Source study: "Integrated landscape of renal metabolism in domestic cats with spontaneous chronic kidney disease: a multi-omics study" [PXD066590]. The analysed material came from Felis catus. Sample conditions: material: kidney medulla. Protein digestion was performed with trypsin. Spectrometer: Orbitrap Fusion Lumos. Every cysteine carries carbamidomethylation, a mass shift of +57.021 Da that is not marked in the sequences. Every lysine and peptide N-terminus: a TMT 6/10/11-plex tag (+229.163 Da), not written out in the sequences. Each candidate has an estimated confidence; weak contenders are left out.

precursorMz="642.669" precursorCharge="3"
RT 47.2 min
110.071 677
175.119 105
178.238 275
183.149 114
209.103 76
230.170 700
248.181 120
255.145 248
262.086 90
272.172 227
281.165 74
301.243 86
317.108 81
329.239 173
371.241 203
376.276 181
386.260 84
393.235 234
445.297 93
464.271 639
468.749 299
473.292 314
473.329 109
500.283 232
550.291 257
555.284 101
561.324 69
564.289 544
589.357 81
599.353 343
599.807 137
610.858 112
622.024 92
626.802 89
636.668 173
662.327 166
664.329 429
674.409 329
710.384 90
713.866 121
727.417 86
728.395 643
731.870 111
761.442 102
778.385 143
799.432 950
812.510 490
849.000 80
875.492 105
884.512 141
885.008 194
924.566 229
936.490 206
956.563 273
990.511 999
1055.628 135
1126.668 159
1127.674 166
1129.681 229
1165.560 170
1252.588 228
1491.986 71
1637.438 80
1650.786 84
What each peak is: y1 +R 175.12, y2 +P 272.17, y3 +V 371.24, y4 +E 500.28, y5 +V 599.35, y6 +E 728.40, y7 +A 799.43, y8 +H 936.49, y8²⁺ 468.75, y11 +GGD 1165.56, y12 +S 1252.59, y12²⁺ 626.80, y14²⁺ +PI 731.87, b1 +Y 393.24, b2 +A 464.27, b3 +P 561.32, b4 +I 674.41, b5 +S 761.44, b8 +GGD 990.51, b9²⁺ +H 564.29, b10²⁺ +A 599.81, b11²⁺ +E 664.33, b12²⁺ +V 713.87, b13²⁺ +E 778.39, y2-NH3 255.15, y6-H2O 710.38, b9-H2O²⁺ 555.28, parent-H2O³⁺ 636.67, int HA 209.10, int SGGD 317.11, immonium H 110.07, whole tag 230.17
Proposed peptides:
1. YAPISGGDHAEVEVPR: 0.99
Mods: only the fixed ones | Formula: C82[13C]4H133N22[15N]O27 | Calculated monoisotopic mass: 1924.9846 Da | Matched intensity: 66% | Organism: Felis catus | Measured neutral mass: 1924.985 Da